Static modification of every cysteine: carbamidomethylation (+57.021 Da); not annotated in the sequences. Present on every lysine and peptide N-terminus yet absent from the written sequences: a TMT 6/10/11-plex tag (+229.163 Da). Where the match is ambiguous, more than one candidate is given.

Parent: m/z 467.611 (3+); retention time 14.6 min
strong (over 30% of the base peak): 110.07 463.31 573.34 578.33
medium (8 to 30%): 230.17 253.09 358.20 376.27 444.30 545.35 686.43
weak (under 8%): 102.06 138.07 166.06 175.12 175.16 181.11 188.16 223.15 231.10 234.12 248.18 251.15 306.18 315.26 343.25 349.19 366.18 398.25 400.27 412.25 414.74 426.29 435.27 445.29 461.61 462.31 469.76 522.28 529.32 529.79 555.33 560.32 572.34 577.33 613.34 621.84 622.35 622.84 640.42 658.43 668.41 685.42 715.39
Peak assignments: 102.06 Imm-E | 110.07 Imm-H | 223.15 y2-H2O++ | 230.17 whole tag | 231.10 int. TE | 251.15 int. IH | 253.09 int. HD | 315.26 a1+ | 343.25 b1+ | 349.19 y4-H2O++ | 358.20 y4++ | 366.18 int. IHD | 376.27 y1+ | 412.25 b5++ | 414.74 y5++ | 426.29 b2-H2O+ | 444.30 b2+ | 445.29 y2-H2O+ | 461.61 p-H2O+++ | 463.31 y2+ | 469.76 b6++ | 529.79 y7++ | 545.35 a3+ | 555.33 b3-H2O+ | 560.32 y3-H2O+ | 573.34 b3+ | 578.33 y3+ | 658.43 a4+ | 668.41 b4-H2O+ | 686.43 b4+ | 715.39 y4+
Leading candidate: ITEIHDSK - near certain
Theoretical neutral mass: 1399.8077 Da
Matched intensity: 89%
Backbone bonds with an ion: 7 of 7
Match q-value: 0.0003
Protein: Phosphatidylinositol 3-kinase regulatory subunit beta (PIK3R2, E1C2C5)
Species: Gallus gallus
Measured neutral mass: 1399.811 Da
Order not shown by the fragments: none

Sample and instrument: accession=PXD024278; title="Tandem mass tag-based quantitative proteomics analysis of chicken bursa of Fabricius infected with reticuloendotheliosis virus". Biological source: Gallus gallus. Sample conditions: strain: specific-pathogen-free chicken; material: bursa of Fabricius; fraction: 8. Proteolysis was carried out with trypsin. For these measurements the instrument was Q Exactive Plus and fragmentation was done by HCD.